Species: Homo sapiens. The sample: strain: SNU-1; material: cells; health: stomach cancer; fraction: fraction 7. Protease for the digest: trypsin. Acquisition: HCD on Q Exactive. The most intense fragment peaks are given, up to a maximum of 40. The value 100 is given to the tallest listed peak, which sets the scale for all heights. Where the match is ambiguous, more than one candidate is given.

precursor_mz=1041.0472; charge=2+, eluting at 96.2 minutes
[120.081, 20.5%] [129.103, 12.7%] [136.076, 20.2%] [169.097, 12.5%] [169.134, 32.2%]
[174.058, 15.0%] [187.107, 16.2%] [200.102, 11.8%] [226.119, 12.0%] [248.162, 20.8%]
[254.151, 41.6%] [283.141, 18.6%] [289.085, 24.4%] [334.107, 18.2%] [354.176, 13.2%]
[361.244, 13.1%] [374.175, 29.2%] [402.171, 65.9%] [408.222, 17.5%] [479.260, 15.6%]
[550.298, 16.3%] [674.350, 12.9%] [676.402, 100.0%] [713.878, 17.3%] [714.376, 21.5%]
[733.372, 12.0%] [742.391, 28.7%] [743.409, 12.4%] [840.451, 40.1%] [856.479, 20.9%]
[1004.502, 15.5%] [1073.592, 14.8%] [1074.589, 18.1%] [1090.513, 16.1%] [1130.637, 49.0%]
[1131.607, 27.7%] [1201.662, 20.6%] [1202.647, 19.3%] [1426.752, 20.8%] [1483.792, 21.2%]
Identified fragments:
  248.16 y2 +TK
  361.24 y3 +L
  676.40 y6 +PAF
  1073.59 y10
  1130.64 y11 +G
  1201.66 y12 +A
  1426.75 y15 +PGA
  713.88 y15^2
  1483.79 y16 +G
  742.39 y16^2
  840.45 y18^2 +PV
  174.06 b1 +(+42.01)-M
  289.09 b2 +D
  402.17 b3 +L
  129.10 y1-18
  374.18 a3
  169.10 PA internal
  200.10 GAA internal
  226.12 PGA internal
  254.15 PVG internal
  283.14 GPGA internal
  354.18 PGAAG internal
  408.22 PVGPG internal
  479.26 PVGPGA internal
  120.08 immonium F
  714.38 y15^2 iso1
  1074.59 y10 iso1
Peptide matches:
* (+42.01)-MDLPVGPGAAGPSNVPAFLTK: 0.90
Modifications: acetylation on the N-terminus | Bond coverage: 11 of 20 | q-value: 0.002 | Taxon: Homo sapiens | Observed mass: 2080.080 Da | Residues the ladder does not order: P4-V5, P7-A9, P12-V15, P16-F18, T20-K21